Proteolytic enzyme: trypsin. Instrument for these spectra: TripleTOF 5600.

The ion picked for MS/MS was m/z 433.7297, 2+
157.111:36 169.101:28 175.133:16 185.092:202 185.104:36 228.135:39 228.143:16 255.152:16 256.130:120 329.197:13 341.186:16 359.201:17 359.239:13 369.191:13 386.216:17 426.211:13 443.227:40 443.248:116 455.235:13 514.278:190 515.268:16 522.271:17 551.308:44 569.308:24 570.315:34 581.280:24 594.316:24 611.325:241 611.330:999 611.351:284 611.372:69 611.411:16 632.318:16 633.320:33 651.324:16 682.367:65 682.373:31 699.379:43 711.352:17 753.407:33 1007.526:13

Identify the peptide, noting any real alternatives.
[+42.0106]-AAAPAGGGPR [99%]

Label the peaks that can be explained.
329.197 y3, 386.216 y4, 514.278 y6, 611.325 y7, 682.367 y8, 753.407 y9, 185.092 b2, 256.130 b3, 157.111 y1-H2O, 255.152 y2-NH3, 369.191 y4-NH3, 426.211 y5-NH3, 594.316 y7-NH3, 228.135 a3

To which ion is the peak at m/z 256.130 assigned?
mz=256.130; ion=b3; description=the first 3 residues (AAA), charge 1+

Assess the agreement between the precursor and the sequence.
Calculation gives m/z 433.7276, hence an error of +4.9 ppm.

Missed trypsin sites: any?
None present.